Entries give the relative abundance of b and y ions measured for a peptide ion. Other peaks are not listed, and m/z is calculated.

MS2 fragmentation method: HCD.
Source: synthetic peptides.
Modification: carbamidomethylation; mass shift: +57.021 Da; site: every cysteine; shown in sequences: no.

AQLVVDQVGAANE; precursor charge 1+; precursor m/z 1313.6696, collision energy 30
    200.103 | 550 b2
    262.103 | 90 y2
    313.187 | 960 b3
    333.140 | 50 y3
    412.255 | 1000 b4
    461.199 | 80 y5
    511.324 | 410 b5
    560.267 | 100 y6
    626.351 | 280 b6
    688.326 | 100 y7
    754.409 | 590 b7
    853.478 | 380 b8
    910.499 | 100 b9
    981.536 | 70 b10

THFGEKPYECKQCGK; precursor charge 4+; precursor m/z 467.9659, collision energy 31
    147.113 | 130 y1
    204.134 | 160 y2
    239.114 | 920 b2
    286.627 | 20 b5 2+
    310.663 | 30 y5 2+
    364.165 | 250 y3
    386.182 | 240 b3
    390.507 | 490 y9 3+
    390.678 | 260 y6 2+
    399.201 | 40 b7 2+
    433.206 | 40 y10 3+
    443.204 | 260 b4
    455.199 | 90 y7 2+
    480.732 | 30 b8 2+
    492.223 | 180 y4
    495.227 | 150 y12 3+
    536.731 | 380 y8 2+
    544.250 | 800 y13 3+
    545.254 | 150 b9 2+
    572.246 | 220 b5
    585.258 | 1000 y9 2+
    589.936 | 170 y14 3+
    620.318 | 110 y5
    625.269 | 40 b10 2+
    649.305 | 100 y10 2+
    700.341 | 80 b6
    713.826 | 40 y11 2+
    742.337 | 230 y12 2+
    780.349 | 150 y6
    909.392 | 150 y7
    1072.455 | 70 y8
    1169.508 | 60 y9

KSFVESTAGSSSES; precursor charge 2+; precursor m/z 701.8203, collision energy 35
    106.050 | 371 y1
    216.134 | 200 b2
    235.092 | 257 y2
    322.124 | 257 y3
    363.203 | 171 b3
    409.157 | 86 y4
    425.719 | 171 b8 2+
    454.230 | 171 b9 2+
    462.271 | 486 b4
    497.746 | 200 b10 2+
    553.210 | 57 y6
    591.314 | 600 b5
    624.247 | 114 y7
    678.346 | 314 b6
    779.393 | 543 b7
    850.430 | 943 b8
    907.452 | 1000 b9
    994.484 | 686 b10
    1081.516 | 343 b11
    1168.548 | 200 b12

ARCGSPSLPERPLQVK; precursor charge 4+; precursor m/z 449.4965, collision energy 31
    147.113 | 150 y1
    228.146 | 30 b2
    246.181 | 80 y2
    266.618 | 100 b5 2+
    315.145 | 50 b6 2+
    322.863 | 100 y8 3+
    358.661 | 30 b7 2+
    370.742 | 30 y6 2+
    374.240 | 10 y3
    388.176 | 30 b3
    421.919 | 140 y11 3+
    435.264 | 40 y7 2+
    445.198 | 90 b4
    483.790 | 1000 y8 2+
    532.230 | 330 b5
    540.332 | 140 y9 2+
    583.848 | 200 y10 2+
    632.375 | 240 y11 2+
    716.314 | 180 b7
    740.478 | 30 y6
    829.398 | 20 b8
    869.520 | 20 y7
    966.573 | 170 y8
    1166.689 | 20 y10

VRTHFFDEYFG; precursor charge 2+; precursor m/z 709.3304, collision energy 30
    223.108 | 300 y2
    256.177 | 20 b2
    321.180 | 50 b5 2+
    386.171 | 30 y3
    394.714 | 40 b6 2+
    452.227 | 390 b7 2+
    494.283 | 120 b4
    516.749 | 1000 b8 2+
    598.280 | 370 b9 2+
    641.352 | 130 b5
    671.814 | 50 b10 2+
    788.420 | 80 b6
    903.447 | 140 b7
    1032.490 | 380 b8
    1195.553 | 270 b9

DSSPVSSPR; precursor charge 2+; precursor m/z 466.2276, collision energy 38
    175.119 | 430 y1
    203.066 | 120 b2
    272.172 | 130 y2
    321.682 | 380 y6 2+
    359.204 | 130 y3
    446.236 | 980 y4
    545.304 | 650 y5
    642.357 | 1000 y6
    729.389 | 200 y7